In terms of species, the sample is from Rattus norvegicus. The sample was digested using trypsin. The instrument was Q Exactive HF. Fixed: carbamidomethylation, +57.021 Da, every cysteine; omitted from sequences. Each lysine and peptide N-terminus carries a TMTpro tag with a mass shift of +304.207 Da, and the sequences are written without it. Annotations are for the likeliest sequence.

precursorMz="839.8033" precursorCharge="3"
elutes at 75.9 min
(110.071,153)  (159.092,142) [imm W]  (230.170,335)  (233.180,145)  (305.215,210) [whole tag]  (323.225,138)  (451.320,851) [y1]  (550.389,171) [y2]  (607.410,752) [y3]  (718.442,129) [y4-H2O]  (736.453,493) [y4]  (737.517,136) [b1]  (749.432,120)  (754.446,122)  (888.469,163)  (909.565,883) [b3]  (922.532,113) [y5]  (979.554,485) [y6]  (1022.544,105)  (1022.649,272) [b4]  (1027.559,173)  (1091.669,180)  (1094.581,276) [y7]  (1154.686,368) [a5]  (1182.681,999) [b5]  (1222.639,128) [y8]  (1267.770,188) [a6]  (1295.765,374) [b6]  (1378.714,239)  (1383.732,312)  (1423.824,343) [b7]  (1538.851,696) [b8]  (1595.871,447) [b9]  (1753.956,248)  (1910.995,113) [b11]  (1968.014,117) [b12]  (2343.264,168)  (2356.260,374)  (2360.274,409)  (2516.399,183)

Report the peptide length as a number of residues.
A total of 14 residues.

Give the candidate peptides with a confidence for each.
KGDICIQDGWEGVK
Match probability: 99%

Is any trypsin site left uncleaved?
1, on the C-terminal side of K1.

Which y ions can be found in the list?
y1, y2, y3, y4, y5, y6, y7 and y8.

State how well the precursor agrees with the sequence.
Error +0.1 ppm vs. calculated m/z 839.8032.